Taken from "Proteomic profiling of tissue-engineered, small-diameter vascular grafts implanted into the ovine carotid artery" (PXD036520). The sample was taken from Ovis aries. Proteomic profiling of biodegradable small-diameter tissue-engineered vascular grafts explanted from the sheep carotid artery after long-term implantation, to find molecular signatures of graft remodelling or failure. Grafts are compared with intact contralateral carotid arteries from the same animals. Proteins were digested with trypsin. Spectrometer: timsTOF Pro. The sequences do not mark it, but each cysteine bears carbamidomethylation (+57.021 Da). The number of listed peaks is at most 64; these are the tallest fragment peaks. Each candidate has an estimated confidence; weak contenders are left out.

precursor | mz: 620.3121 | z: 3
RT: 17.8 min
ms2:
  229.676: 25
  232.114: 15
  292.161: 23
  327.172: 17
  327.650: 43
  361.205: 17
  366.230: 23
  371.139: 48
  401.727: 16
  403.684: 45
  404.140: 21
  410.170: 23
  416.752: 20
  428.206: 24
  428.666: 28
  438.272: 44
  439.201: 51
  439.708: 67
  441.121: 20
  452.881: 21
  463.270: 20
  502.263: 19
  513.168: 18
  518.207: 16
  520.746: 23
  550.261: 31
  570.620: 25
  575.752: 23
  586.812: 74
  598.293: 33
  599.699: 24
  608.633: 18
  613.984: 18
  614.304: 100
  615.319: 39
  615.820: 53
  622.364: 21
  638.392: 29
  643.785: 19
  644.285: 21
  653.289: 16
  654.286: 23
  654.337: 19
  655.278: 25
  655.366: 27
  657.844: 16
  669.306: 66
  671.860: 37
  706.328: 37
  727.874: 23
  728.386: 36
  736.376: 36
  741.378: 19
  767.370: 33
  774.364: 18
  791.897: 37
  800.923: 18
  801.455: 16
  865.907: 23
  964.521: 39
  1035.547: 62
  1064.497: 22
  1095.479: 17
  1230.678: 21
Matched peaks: 438.27: y3 +YKK | 638.39: y5 +TV | 801.46: y6 +Y | 964.52: y7 +Y | 1035.55: y8 +A | 586.81: y9(2+) +H | 615.32: y10(2+) +G | 671.86: y11(2+) +I | 736.38: y12(2+) +E | 727.87: y12-NH3(2+) | 791.90: y13-NH3(2+) | 371.14: b3-NH3 | 669.31: b6-H2O | 403.68: b7-H2O(2+) | 439.20: b8-H2O(2+) | 653.29: b11-NH3(2+) | 232.11: a2 | 614.30: parent-H2O(3+) | 615.82: y10(2+) iso1
Assignment: QMQEIGHAYYTVYKK
P(correct): 99%
Mods: none
Calculated monoisotopic mass: 1857.9084 Da
Mass error: +3.3 ppm
Intensity explained: 44%
Bonds covered: 9 of 14
Protein: Annexin A3 (ANXA3, A0AC11B6B5)
Protein positions: 124-138
Taxon: Ovis aries
Measured neutral mass: 1857.914 Da
Residues the ladder does not order: Q1-Q3, T11-V12, Y13-K15